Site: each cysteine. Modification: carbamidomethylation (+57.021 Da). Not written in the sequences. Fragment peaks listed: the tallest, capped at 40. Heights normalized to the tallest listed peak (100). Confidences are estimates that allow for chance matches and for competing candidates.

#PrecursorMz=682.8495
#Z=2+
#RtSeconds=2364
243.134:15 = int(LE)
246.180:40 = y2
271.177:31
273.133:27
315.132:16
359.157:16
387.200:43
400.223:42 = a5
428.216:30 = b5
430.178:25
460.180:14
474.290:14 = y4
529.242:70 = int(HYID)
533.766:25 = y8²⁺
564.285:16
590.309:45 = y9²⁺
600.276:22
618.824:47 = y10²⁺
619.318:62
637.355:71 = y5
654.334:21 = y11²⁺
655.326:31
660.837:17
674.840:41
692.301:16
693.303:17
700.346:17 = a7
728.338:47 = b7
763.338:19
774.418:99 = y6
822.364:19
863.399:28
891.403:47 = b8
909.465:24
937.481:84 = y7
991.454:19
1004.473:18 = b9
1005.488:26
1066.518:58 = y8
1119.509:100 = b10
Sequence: GAGLEYHYIDVK (prob. 0.99)
Modified residues: none | Formula: C63H93N15O19 | Monoisotopic mass: 1363.6772 Da | Share of listed intensity explained: 63% | Backbone bonds with an ion: 10 of 11 | Order taken from the database: V11-K12

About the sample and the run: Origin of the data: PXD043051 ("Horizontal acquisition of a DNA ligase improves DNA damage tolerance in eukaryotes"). This one is from Adineta vaga. Sample conditions: material: whole animal soluble protein extract. Digestion protease: trypsin. Instrument | timsTOF Pro.